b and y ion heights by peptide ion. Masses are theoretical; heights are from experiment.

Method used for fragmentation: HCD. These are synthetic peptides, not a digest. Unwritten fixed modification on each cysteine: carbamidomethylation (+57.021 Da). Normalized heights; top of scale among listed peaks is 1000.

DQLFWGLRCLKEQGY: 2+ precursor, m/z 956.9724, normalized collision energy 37
(182.081 90) y1
(239.103 70) y2
(244.093 1000) b2
(357.177 390) b3
(367.161 30) y3
(504.245 40) b4
(624.299 40) y5
(645.327 10) b10(2+)
(690.325 20) b5
(705.353 30) y11(2+)
(747.346 20) b6
(773.895 40) b12(2+)
(837.925 10) b13(2+)
(1016.531 20) b8
(1053.515 40) y8
(1166.599 20) y9
(1176.562 20) b9
(1223.620 130) y10
(1289.646 20) b10
(1409.699 90) y11
(1417.741 40) b11
(1556.768 20) y12

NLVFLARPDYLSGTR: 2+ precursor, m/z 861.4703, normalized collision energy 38
(175.119 530) y1
(228.134 1000) b2
(276.167 30) y2
(327.203 780) b3
(333.188 70) y3
(420.220 70) y4
(474.271 150) b4
(532.778 40) y9(2+)
(533.304 50) y5
(568.296 60) y10(2+)
(587.355 50) b5
(624.838 40) y11(2+)
(658.392 30) b6
(696.367 930) y6
(698.373 70) y12(2+)
(747.907 40) y13(2+)
(811.394 50) y7
(814.493 130) b7
(908.447 560) y8
(1026.573 510) b9
(1064.548 30) y9
(1189.636 110) b10
(1446.774 30) b13
(1494.806 60) y13

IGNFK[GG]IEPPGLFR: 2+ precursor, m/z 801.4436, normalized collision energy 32
(171.113 20) b2
(175.119 40) y1
(285.156 110) b3
(322.187 30) y2
(408.224 10) y7(2+)
(432.224 50) b4
(492.293 20) y4
(585.835 30) y9(2+)
(589.346 60) y5
(659.369 40) y10(2+)
(674.362 120) b5
(686.398 1000) y6
(716.391 20) y11(2+)
(744.902 40) y12(2+)
(787.446 60) b6
(815.441 380) y7
(916.489 80) b7
(928.525 490) y8
(1170.663 170) y9
(1317.731 30) y10

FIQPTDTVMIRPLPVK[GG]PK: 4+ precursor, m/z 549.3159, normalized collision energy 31
(147.113 40) y1
(244.166 260) y2
(261.160 100) b2
(341.716 70) y5(2+)
(389.218 170) b3
(486.303 100) y3
(524.835 40) y8(2+)
(581.377 240) y9(2+)
(585.372 40) y4
(602.682 90) y15(3+)
(646.897 1000) y10(2+)
(682.425 90) y5
(696.431 250) y11(2+)
(702.346 50) b6
(746.955 110) y12(2+)
(756.916 20) b13(2+)
(803.393 90) b7
(804.469 110) y13(2+)
(854.993 60) y14(2+)
(892.561 30) y7
(902.462 20) b8

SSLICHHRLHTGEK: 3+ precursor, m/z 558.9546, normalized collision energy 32
(147.113 210) y1
(175.071 190) b2
(276.155 20) y2
(288.155 150) b3
(333.177 70) y3
(420.738 50) y7(2+)
(434.225 130) y4
(489.267 240) y8(2+)
(496.248 20) b8(2+)
(557.797 260) y9(2+)
(571.283 40) y5
(637.812 880) y10(2+)
(684.367 50) y6
(694.354 1000) y11(2+)
(700.354 30) b12(2+)
(750.896 750) y12(2+)
(764.875 210) b13(2+)
(794.412 210) y13(2+)
(840.469 60) y7
(977.528 80) y8
(1114.586 20) y9

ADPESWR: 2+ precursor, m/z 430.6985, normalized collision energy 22
(187.071 70) b2
(337.666 1000) y5(2+)
(395.180 20) y6(2+)
(448.230 40) y3
(577.273 30) y4
(674.326 190) y5

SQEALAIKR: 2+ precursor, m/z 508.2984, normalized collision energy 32
(175.119 360) y1
(216.098 540) b2
(303.214 90) y2
(336.232 20) y6(2+)
(345.140 190) b3
(400.753 40) y7(2+)
(416.178 80) b4
(416.298 100) y3
(464.782 30) y8(2+)
(487.335 410) y4
(600.419 370) y5
(671.456 520) y6
(800.499 1000) y7

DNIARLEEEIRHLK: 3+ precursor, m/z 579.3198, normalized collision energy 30
(147.113 560) y1
(230.077 680) b2
(260.197 250) y2
(285.653 30) b5(2+)
(333.724 510) y5(2+)
(343.161 60) b3
(397.256 70) y3
(398.245 160) y6(2+)
(462.767 240) y7(2+)
(527.288 30) y8(2+)
(553.357 80) y4
(570.299 100) b5
(583.830 60) y9(2+)
(661.881 110) y10(2+)
(666.441 110) y5
(670.352 330) b11(2+)
(683.383 30) b6
(697.399 1000) y11(2+)
(738.881 890) b12(2+)
(753.941 640) y12(2+)
(795.423 970) b13(2+)
(810.963 30) y13(2+)
(812.426 160) b7
(924.526 70) y7
(941.469 90) b8
(1070.511 180) b9

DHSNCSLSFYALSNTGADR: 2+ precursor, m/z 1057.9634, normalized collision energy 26
(175.119 170) y1
(253.093 1000) b2
(290.146 130) y2
(340.125 360) b3
(418.204 140) y4
(454.168 160) b4
(519.252 210) y5
(614.199 280) b5
(633.295 410) y6
(701.231 110) b6
(720.327 950) y7
(814.315 520) b7
(833.411 540) y8
(901.347 310) b8
(904.448 800) y9
(1000.450 570) y18(2+)
(1048.415 180) b9
(1067.512 620) y10
(1211.479 500) b10
(1214.580 340) y11
(1282.516 300) b11
(1301.612 940) y12
(1395.600 350) b12
(1501.728 140) y14

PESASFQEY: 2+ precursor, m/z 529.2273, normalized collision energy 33
(182.081 1000) y1
(227.103 220) b2
(311.124 50) y2
(314.135 210) b3
(385.172 130) b4
(439.182 20) y3
(472.204 310) b5
(619.272 110) b6
(747.331 80) b7

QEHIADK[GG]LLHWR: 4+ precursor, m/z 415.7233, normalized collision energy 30
(175.119 250) y1
(249.632 370) y3(2+)
(258.108 20) b2
(306.174 170) y4(2+)
(361.198 770) y2
(362.716 150) y5(2+)
(395.167 140) b3
(422.575 10) y9(3+)
(468.262 110) y10(3+)
(483.785 160) y6(2+)
(498.257 1000) y3
(508.251 30) b4
(511.276 50) y11(3+)
(541.299 210) y7(2+)
(576.817 410) y8(2+)
(611.341 700) y4
(633.359 130) y9(2+)
(694.315 110) b6
(724.425 290) y5
(966.563 10) y6
(1081.590 10) y7
(1152.627 20) y8

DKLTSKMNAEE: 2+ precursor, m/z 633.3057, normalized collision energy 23
(148.060 290) y1
(244.129 430) b2
(277.103 100) y2
(348.140 40) y3
(357.213 340) b3
(458.261 140) b4
(459.739 30) b8(2+)
(462.183 30) y4
(495.258 80) b9(2+)
(559.779 1000) b10(2+)
(575.792 380) y10(2+)
(593.224 60) y5
(721.319 100) y6
(804.428 40) b7
(808.351 210) y7
(909.398 600) y8
(918.471 70) b8
(989.508 200) b9
(1022.482 550) y9
(1118.551 90) b10

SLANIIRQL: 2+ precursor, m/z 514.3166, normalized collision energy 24
(132.102 30) y1
(201.123 640) b2
(260.160 90) y2
(272.160 230) b3
(378.740 30) y6(2+)
(384.740 30) b7(2+)
(386.203 210) b4
(414.259 150) y7(2+)
(416.262 370) y3
(448.769 100) b8(2+)
(470.801 40) y8(2+)
(499.287 260) b5
(529.346 960) y4
(612.372 50) b6
(642.430 320) y5
(756.473 560) y6
(768.473 180) b7
(827.510 1000) y7
(896.531 70) b8

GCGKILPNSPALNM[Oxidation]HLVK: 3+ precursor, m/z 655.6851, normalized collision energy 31
(147.113 280) y1
(218.059 210) b2
(246.181 200) y2
(275.081 20) b3
(315.176 10) b6(2+)
(359.265 110) y3
(363.702 160) b7(2+)
(379.205 20) y6(2+)
(403.176 100) b4
(420.723 70) b8(2+)
(435.747 110) y7(2+)
(464.239 140) b9(2+)
(471.266 60) y8(2+)
(496.324 150) y4
(512.766 20) b10(2+)
(516.260 370) b5
(519.792 750) y9(2+)
(548.284 30) b11(2+)
(563.308 130) y10(2+)
(629.344 1000) b6
(643.360 100) y5
(668.856 190) y12(2+)
(725.398 80) y13(2+)
(726.397 70) b7
(757.403 370) y6
(840.440 250) b8
(870.487 350) y7
(874.498 50) y16(2+)
(927.472 330) b9
(941.524 300) y8
(1038.576 470) y9
(1095.562 90) b11
(1125.609 60) y10
(1239.651 20) y11
(1336.704 40) y12